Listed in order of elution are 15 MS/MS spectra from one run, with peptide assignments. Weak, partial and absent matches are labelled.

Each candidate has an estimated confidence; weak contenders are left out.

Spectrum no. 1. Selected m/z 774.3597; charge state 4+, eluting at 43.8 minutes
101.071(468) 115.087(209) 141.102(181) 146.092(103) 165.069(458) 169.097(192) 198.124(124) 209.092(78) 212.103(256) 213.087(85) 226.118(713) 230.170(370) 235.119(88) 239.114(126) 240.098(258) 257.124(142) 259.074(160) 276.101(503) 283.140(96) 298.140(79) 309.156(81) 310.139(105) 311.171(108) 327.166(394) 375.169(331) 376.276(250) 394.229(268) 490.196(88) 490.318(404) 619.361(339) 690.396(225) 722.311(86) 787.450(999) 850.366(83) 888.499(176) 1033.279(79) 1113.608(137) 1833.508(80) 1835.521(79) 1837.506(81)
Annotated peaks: 101.071 [immonium Q]; 141.102 [int. PA-CO]; 169.097 [int. PA]; 198.124 [int. QP-CO]; 212.103 [b2-CH4SO]; 226.118 [int. QP]; 230.170 [tag ion]; 235.119 [int. PH]; 239.114 [int. HT]; 257.124 [int. QQ]; 259.074 [b2-NH3]; 276.101 [b2]; 298.140 [int. PAE]; 309.156 [int. PQT-H2O]; 311.171 [b3-CH4SO]; 327.166 [int. PQT]; 375.169 [b3]; 376.276 [y1]; 394.229 [y5 2+]; 490.196 [b4]; 490.318 [y2]; 619.361 [y3]; 690.396 [y4]; 722.311 [int. PHTEEQ]; 787.450 [y5]; 888.499 [y6]; 1113.608 [y8]
Best hit: M[Oxidation]QVDQEEPHTEEQQQQPQTPAENK[TMT6plex] - 90%
Monoisotopic mass: 3093.4148 Da | Cleavages seen: 10 of 23 | From protein: Heat shock 70 kDa protein 4 (Hspa4, Q61316) | Residues: 522-545

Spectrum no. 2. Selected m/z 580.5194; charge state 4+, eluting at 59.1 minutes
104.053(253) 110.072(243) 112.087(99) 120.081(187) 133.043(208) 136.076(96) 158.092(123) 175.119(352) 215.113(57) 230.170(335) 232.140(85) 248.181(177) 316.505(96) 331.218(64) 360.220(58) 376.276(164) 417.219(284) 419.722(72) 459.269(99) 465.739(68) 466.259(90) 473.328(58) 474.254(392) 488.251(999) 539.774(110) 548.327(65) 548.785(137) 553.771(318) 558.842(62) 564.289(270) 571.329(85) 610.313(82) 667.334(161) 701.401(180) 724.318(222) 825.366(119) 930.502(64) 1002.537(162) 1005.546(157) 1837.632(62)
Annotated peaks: 104.053 [immonium M]; 110.072 [immonium H]; 112.087 [immonium R-NH3]; 120.081 [immonium F]; 133.043 [immonium C(cam)]; 158.092 [y1-NH3]; 175.119 [y1]; 215.113 [y2-NH3]; 230.170 [tag ion]; 232.140 [y2]; 417.219 [y4]; 419.722 [b5 2+]; 488.251 [b6 2+]; 553.771 [b7 2+]; 564.289 [y5]; 610.313 [b8 2+]; 667.334 [b9 2+]; 724.318 [y6]; 825.366 [y7]
Best hit: [TMT6plex]-RHEEGHMLNC[Carbamidomethyl]TC[Carbamidomethyl]FGQGR selected as M+1 - 99%
Monoisotopic mass: 2317.0466 Da | Cleavages seen: 11 of 16 | From protein: Fibronectin (Fn1, P11276) | Residues: 534-550

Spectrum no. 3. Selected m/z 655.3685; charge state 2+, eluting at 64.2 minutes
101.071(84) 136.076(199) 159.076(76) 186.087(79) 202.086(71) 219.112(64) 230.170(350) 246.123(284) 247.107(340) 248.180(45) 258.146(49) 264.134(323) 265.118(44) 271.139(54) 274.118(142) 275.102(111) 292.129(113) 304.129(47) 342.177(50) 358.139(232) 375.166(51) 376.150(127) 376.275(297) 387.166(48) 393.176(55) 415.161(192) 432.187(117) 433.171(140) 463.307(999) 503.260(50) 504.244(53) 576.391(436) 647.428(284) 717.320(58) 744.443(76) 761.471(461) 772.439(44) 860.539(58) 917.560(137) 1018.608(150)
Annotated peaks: 101.071 [a1]; 136.076 [immonium Y]; 159.076 [int. TG]; 186.087 [int. NA]; 230.170 [tag ion]; 247.107 [int. YT-H2O]; 258.146 [int. TGV]; 264.134 [a2]; 265.118 [int. YT]; 271.139 [int. GVN]; 274.118 [b2-H2O]; 275.102 [b2-NH3]; 292.129 [b2]; 342.177 [int. GVNA]; 375.166 [b3-H2O]; 376.150 [b3-NH3]; 376.275 [y1]; 393.176 [b3]; 432.187 [b4-H2O]; 433.171 [b4-NH3]; 463.307 [y2]; 576.391 [y3]; 647.428 [y4]; 717.320 [b7-NH3]; 744.443 [y5-NH3]; 761.471 [y5]; 860.539 [y6]; 917.560 [y7]; 1018.608 [y8]
Best hit: QYTGVNAISK[TMT6plex] - 99%
Monoisotopic mass: 1308.7241 Da | Cleavages seen: 8 of 9 | From protein: Actin-related protein 3 (Actr3, Q99JY9) | Residues: 255-264

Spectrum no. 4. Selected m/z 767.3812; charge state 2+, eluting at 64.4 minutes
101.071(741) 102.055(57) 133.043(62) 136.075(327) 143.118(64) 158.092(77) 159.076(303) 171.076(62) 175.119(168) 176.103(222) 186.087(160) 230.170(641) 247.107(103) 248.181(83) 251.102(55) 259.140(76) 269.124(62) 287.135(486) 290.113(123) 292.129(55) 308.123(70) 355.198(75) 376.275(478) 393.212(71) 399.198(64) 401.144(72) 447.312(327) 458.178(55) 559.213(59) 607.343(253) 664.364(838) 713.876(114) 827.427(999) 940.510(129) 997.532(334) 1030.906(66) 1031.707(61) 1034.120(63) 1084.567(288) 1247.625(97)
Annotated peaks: 101.071 [immonium Q]; 133.043 [immonium C(cam)]; 136.075 [immonium Y]; 158.092 [int. GQ-CO]; 159.076 [b2]; 186.087 [int. GQ]; 230.170 [tag ion]; 251.102 [int. YS]; 259.140 [a3]; 269.124 [b3-H2O]; 287.135 [b3]; 290.113 [int. YSG-H2O]; 292.129 [int. QY]; 308.123 [int. YSG]; 376.275 [y1]; 447.312 [y2]; 607.343 [y3]; 664.364 [y4]; 827.427 [y5]; 940.510 [y6]; 997.532 [y7]; 1084.567 [y8]; 1247.625 [y9]
Best hit: TGQYSGIYGC[Carbamidomethyl]AK[TMT6plex] - 99%
Monoisotopic mass: 1532.7496 Da | Cleavages seen: 10 of 11 | From protein: Mitochondrial adenyl nucleotide antiporter SLC25A24 (Slc25a24, Q8BMD8) | Residues: 319-330

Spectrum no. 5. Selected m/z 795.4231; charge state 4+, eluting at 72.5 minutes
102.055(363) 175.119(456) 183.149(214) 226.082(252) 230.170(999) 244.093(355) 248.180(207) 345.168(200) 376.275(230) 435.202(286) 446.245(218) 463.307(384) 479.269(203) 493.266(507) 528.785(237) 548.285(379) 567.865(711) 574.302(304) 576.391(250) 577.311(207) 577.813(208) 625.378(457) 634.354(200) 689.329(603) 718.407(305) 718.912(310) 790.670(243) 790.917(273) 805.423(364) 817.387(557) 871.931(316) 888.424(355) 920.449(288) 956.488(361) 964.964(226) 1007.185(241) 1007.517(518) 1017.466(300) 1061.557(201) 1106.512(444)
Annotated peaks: 102.055 [immonium E]; 230.170 [tag ion]; 376.275 [y1]; 463.307 [y2]; 493.266 [b7 2+]; 528.785 [b8 2+]; 567.865 [y6 2+]; 576.391 [y3]; 577.311 [b9 2+]; 577.813 [b9 2+ isotope]; 625.378 [y7 2+]; 718.407 [y9 2+]; 718.912 [y9 2+ isotope]; 790.670 [precursor-NH3 4+]; 790.917 [precursor-NH3 4+ isotope]
Best hit: [TMT6plex]-TARPNSEAPLSGSEDADDSNK[TMT6plex]LSK[TMT6plex] selected as M+2 - 90%
Monoisotopic mass: 3175.6565 Da | Cleavages seen: 9 of 23 | From protein: Eukaryotic translation initiation factor 5B (Eif5b, Q05D44) | Residues: 127-150

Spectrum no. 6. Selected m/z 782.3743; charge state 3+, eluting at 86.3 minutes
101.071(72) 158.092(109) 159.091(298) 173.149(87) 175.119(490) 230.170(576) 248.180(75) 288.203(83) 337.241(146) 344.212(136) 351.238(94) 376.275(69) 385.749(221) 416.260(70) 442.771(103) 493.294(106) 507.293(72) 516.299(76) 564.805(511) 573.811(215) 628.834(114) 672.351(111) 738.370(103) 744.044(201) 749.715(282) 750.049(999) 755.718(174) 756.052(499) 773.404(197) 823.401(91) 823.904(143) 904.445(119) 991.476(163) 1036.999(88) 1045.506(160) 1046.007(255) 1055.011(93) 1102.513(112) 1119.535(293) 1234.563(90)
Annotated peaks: 101.071 [immonium Q]; 158.092 [y1-NH3]; 159.091 [immonium W]; 175.119 [y1]; 230.170 [tag ion]; 288.203 [y2]; 344.212 [b1]; 351.238 [b2 2+]; 385.749 [b3-H3PO4 2+]; 416.260 [y3]; 442.771 [b4-H3PO4 2+]; 507.293 [b5-H3PO4 2+]; 564.805 [b6-H3PO4 2+]; 628.834 [b7-H3PO4 2+]; 672.351 [b8-H3PO4 2+]; 749.715 [precursor-H3PO4 3+]; 773.404 [y6]; 823.401 [b11-H3PO4 2+]; 823.904 [b11-H3PO4 2+ isotope]; 904.445 [y7]; 991.476 [y8]; 1102.513 [y9-NH3]; 1119.535 [y9]; 1234.563 [y10]
Best hit: [TMT6plex]-NK[TMT6plex]S[Phospho]NEDQSMGNWQIR - 99%
Monoisotopic mass: 2344.1037 Da | Cleavages seen: 10 of 14 | From protein: Prelamin-A/C (Lmna, P48678) | Residues: 456-470

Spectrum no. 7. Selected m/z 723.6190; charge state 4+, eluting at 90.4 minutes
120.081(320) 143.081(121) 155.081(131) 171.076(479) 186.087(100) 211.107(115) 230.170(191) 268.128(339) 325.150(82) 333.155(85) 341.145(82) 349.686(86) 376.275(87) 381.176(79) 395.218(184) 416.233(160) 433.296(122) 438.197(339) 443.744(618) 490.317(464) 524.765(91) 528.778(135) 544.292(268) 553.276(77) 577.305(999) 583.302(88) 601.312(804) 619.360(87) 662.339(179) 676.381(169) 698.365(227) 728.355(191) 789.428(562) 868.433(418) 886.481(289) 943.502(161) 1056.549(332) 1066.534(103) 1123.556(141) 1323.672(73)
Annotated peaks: 120.081 [immonium F]; 143.081 [int. P[Oxidation]G-CO]; 155.081 [int. GP]; 171.076 [int. P[Oxidation]G]; 186.087 [int. QG]; 211.107 [int. PP[Oxidation]]; 230.170 [tag ion]; 268.128 [int. GPP[Oxidation]]; 325.150 [int. GPP[Oxidation]G]; 333.155 [int. GFQ]; 376.275 [y1]; 381.176 [int. P[Oxidation]GPP[Oxidation]]; 395.218 [y6 2+]; 416.233 [b2]; 433.296 [y2]; 438.197 [int. P[Oxidation]GPP[Oxidation]G]; 443.744 [y7 2+]; 490.317 [y3]; 528.778 [y9 2+]; 544.292 [b3]; 577.305 [y10 2+]; 583.302 [b4-H2O]; 601.312 [b4]; 619.360 [y4]; 662.339 [y12 2+]; 676.381 [y5]; 698.365 [b5]; 789.428 [y6]; 868.433 [b7]; 886.481 [y7]; 943.502 [y8]; 1056.549 [y9]; 1066.534 [b9]; 1123.556 [b10]; 1323.672 [y12]
Best hit: [TMT6plex]-GEQGPP[Oxidation]GPTGFQGLP[Oxidation]GPP[Oxidation]GPP[Oxidation]GEGGK[TMT6plex] - 70%; or none of these - 30%

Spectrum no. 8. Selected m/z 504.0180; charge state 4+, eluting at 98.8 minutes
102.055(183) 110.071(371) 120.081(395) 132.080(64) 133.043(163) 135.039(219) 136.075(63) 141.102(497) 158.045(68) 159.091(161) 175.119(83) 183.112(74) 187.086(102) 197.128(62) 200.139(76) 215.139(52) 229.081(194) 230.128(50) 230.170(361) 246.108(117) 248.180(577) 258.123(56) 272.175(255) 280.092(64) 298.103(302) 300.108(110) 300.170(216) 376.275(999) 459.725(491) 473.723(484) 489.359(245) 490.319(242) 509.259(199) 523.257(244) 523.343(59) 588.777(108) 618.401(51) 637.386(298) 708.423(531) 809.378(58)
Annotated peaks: 102.055 [immonium E]; 110.071 [immonium H]; 120.081 [immonium F]; 133.043 [immonium C(cam)]; 230.170 [tag ion]; 376.275 [y1]; 473.723 [b6 2+]; 489.359 [y2]; 523.257 [b7 2+]; 588.777 [b8 2+]; 618.401 [y3]; 809.378 [b5]
Best hit: [TMT6plex]-FSQC[Carbamidomethyl]GHVMFAEIK[TMT6plex] selected as M+1 - 99%
Monoisotopic mass: 2011.0425 Da | Cleavages seen: 7 of 12 | From protein: Myelin expression factor 2 (Myef2, Q8C854) | Residues: 534-546

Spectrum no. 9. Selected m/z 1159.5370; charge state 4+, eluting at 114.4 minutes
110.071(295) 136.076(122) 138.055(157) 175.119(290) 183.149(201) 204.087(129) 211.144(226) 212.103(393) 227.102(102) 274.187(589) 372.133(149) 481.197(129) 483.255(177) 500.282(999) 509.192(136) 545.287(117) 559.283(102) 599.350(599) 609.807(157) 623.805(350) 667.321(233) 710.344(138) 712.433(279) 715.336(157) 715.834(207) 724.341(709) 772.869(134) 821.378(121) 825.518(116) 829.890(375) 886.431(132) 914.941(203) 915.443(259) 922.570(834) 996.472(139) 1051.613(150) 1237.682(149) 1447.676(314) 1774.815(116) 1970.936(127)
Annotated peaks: 110.071 [immonium H]; 136.076 [immonium Y]; 175.119 [y1]; 183.149 [int. PL-CO]; 211.144 [int. PL]; 212.103 [int. NP]; 227.102 [int. EP]; 274.187 [y2]; 372.133 [int. PC[Carbamidomethyl]N]; 483.255 [y4-NH3]; 500.282 [y4]; 509.192 [int. PC[Carbamidomethyl]NH]; 559.283 [b8 2+]; 599.350 [y5]; 623.805 [b9 2+]; 667.321 [b10 2+]; 712.433 [y6]; 715.336 [b11-H2O 2+]; 715.834 [b11-NH3 2+]; 724.341 [b11 2+]; 772.869 [b12 2+]; 821.378 [b13-NH3 2+]; 825.518 [y7]; 829.890 [b13 2+]; 886.431 [b14 2+]; 914.941 [b15 2+]; 915.443 [b15 2+ isotope]; 922.570 [y8]; 996.472 [b16 2+]; 1051.613 [y9]; 1237.682 [y11]; 1447.676 [b11]
Best hit: [TMT6plex]-VRAEGQSC[Carbamidomethyl]ESNPNLGYPC[Carbamidomethyl]NHVM[Oxidation]LSC[Carbamidomethyl]C[Carbamidomethyl]EGEEPLIVPEVR selected as M+3 - 70%; or [TMT6plex]-VRAEGQSC[Carbamidomethyl]ESNPNLGYP[Oxidation]C[Carbamidomethyl]NHVMLSC[Carbamidomethyl]C[Carbamidomethyl]EGEEPLIVPEVR selected as M+3 - 15%; or [TMT6plex]-VRAEGQSC[Carbamidomethyl]ESNPNLGYPC[Carbamidomethyl]N[Deamidated]HVM[Oxidation]LSC[Carbamidomethyl]C[Carbamidomethyl]EGEEPLIVPEVR selected as M+2 - 5%
From protein: Fibulin-2 (Fbln2, P37889) | Residues: 518-555

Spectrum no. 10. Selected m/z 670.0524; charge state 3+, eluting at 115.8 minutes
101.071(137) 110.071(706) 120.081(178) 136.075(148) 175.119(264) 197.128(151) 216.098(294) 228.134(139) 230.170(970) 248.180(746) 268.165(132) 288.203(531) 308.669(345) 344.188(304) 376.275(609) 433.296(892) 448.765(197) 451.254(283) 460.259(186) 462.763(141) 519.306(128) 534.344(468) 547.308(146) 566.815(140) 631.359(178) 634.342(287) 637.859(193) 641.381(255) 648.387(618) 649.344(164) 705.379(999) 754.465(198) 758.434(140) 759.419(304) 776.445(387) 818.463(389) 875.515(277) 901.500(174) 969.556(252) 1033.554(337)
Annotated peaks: 101.071 [immonium Q]; 216.098 [int. TN]; 228.134 [int. VQ]; 230.170 [tag ion]; 376.275 [y1]; 433.296 [y2]; 534.344 [y3]; 547.308 [b3]; 631.359 [y4-NH3]; 634.342 [b4]; 641.381 [b5-CH4SO]; 648.387 [y4]; 705.379 [b5]; 754.465 [b6-CH4SO]; 758.434 [y5-H2O]; 759.419 [y5-NH3]; 776.445 [y5]; 818.463 [b6]; 875.515 [y6]; 901.500 [b7-H2O]; 969.556 [b8-CH4SO]; 1033.554 [b8]
Best hit: [TMT6plex]-GM[Oxidation]LSALTNVVQNTGK[TMT6plex] selected as M+1 - 90%
Monoisotopic mass: 2006.1236 Da | Cleavages seen: 11 of 14 | From protein: Protein Noxp20 (Fam114a1, Q9D281) | Residues: 208-222

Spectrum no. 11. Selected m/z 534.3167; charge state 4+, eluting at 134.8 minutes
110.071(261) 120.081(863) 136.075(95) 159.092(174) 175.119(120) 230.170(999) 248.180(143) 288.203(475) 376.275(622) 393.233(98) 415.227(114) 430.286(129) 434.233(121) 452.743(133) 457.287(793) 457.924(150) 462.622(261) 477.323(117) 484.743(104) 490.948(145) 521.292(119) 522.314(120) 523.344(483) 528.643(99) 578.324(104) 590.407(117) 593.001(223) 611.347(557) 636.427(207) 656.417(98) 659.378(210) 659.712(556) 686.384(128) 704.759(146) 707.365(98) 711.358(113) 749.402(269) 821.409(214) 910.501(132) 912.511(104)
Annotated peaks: -
Best hit: unidentified

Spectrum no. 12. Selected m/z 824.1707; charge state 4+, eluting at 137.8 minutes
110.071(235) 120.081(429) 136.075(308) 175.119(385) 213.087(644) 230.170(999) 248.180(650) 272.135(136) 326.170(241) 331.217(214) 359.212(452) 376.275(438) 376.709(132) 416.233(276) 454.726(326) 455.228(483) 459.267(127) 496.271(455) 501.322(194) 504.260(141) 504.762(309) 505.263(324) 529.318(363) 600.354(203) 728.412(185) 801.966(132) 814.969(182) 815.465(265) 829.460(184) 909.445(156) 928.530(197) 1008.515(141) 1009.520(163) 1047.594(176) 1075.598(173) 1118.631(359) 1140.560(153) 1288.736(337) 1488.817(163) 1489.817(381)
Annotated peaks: 136.075 [immonium Y]; 230.170 [tag ion]; 376.275 [y1]; 600.354 [b4]
Best hit: [TMT6plex]-LAEGSAYEEVPTSVMYSENDISNSIK[TMT6plex] selected as M+2 - 55%; or [TMT6plex]-ELQVQK[TMT6plex]TAEPVQTSSTSSSGNSDDAIR - 10%; or none of these - 35%
More than one peptide fits the precursor and some of the fragments.

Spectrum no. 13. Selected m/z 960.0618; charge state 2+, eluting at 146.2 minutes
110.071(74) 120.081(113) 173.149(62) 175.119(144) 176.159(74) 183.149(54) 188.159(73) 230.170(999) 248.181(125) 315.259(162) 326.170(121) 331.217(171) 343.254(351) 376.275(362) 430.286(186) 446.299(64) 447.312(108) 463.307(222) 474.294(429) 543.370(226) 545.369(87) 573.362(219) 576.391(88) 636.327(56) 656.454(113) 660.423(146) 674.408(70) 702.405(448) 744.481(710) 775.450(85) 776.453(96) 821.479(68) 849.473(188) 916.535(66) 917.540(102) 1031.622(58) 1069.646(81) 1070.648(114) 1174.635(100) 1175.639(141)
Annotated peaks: 120.081 [immonium F]; 230.170 [tag ion]; 315.259 [a1]; 326.170 [int. PLD]; 343.254 [b1]; 376.275 [y1]; 446.299 [a2]; 463.307 [y2]; 474.294 [b2]; 545.369 [a3]; 573.362 [b3]; 576.391 [y3]; 674.408 [a4]; 702.405 [b4]; 744.481 [y5]; 821.479 [a5]; 849.473 [b5]; 1069.646 [y8]; 1070.648 [y8 isotope]; 1174.635 [b8]; 1175.639 [b8 isotope]
Best hit: [TMT6plex]-LMVEFPLDPALSK[TMT6plex] selected as M+1 - 99%
Monoisotopic mass: 1917.1051 Da | Cleavages seen: 9 of 12

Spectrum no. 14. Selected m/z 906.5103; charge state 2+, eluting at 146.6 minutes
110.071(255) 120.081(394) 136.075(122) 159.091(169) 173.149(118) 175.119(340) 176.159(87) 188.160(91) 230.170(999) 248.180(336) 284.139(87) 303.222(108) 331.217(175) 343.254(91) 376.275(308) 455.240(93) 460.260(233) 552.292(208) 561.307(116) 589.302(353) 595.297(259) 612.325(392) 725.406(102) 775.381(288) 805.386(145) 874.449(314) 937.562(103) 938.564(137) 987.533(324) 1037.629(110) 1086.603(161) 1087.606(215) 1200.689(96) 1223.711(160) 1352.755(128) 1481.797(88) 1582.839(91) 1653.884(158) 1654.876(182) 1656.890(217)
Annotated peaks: 159.091 [immonium W]; 175.119 [y1]; 230.170 [tag ion]; 284.139 [int. PW]; 303.222 [a1]; 331.217 [b1]; 460.260 [b2]; 561.307 [a3]; 589.302 [b3]; 595.297 [y5-NH3]; 612.325 [y5]; 725.406 [y6]; 775.381 [b4]; 874.449 [b5]; 937.562 [y8]; 938.564 [y8 isotope]; 987.533 [b6]; 1086.603 [b7]; 1087.606 [b7 isotope]
Best hit: [TMT6plex]-TEEWVLVLPPWGR selected as M+1 - 99%
Monoisotopic mass: 1809.9980 Da | Cleavages seen: 9 of 12 | From protein: GDP-fucose protein O-fucosyltransferase 2 (Pofut2, Q8VHI3) | Residues: 76-88

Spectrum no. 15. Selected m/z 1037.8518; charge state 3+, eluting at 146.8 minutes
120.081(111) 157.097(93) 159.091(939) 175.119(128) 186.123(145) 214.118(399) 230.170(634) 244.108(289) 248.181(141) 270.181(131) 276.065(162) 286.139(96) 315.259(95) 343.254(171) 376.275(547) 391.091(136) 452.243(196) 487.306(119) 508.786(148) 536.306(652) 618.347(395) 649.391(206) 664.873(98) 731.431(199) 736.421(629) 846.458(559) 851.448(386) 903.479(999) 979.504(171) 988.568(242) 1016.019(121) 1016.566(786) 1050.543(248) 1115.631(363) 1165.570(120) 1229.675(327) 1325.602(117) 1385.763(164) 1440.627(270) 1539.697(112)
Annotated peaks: 157.097 [int. VG]; 159.091 [immonium W]; 186.123 [int. VN-CO]; 214.118 [int. VN]; 230.170 [tag ion]; 244.108 [int. GW]; 270.181 [int. GLV]; 276.065 [int. DC[Carbamidomethyl]]; 286.139 [int. LDG]; 315.259 [a1]; 343.254 [b1]; 376.275 [y1]; 391.091 [int. DC[Carbamidomethyl]D]; 487.306 [b3]; 536.306 [y2]; 618.347 [b4]; 649.391 [y3]; 731.431 [b5]; 736.421 [y4]; 846.458 [b6]; 851.448 [y5]; 903.479 [b7]; 979.504 [y6]; 988.568 [a8]; 1016.566 [b8]; 1050.543 [y7]; 1115.631 [b9]; 1165.570 [y8]; 1229.675 [b10]; 1325.602 [y9]; 1385.763 [b12]; 1440.627 [y10]; 1539.697 [y11]
Best hit: [TMT6plex]-LSGMLDGLVNVGWVDC[Carbamidomethyl]DAQDSLC[Carbamidomethyl]K[TMT6plex] selected as M+1 - 99%
Monoisotopic mass: 3109.5288 Da | Cleavages seen: 21 of 23 | From protein: DnaJ homolog subfamily C member 10 (Dnajc10, Q9DC23) | Residues: 279-302

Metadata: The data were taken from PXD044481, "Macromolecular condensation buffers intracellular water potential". Sample from Mus musculus. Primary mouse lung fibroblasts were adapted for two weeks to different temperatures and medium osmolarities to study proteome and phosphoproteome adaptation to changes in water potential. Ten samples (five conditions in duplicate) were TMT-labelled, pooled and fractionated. Lysis in urea, Lys-C/trypsin digestion, TMT10plex labelling, pooled, basic pH reverse-phase fractionation into 18 fractions, nanoLC-MS/MS on Q Exactive Plus, data-dependent acquisition. The protease used was trypsin. MS/MS fragmentation: HCD.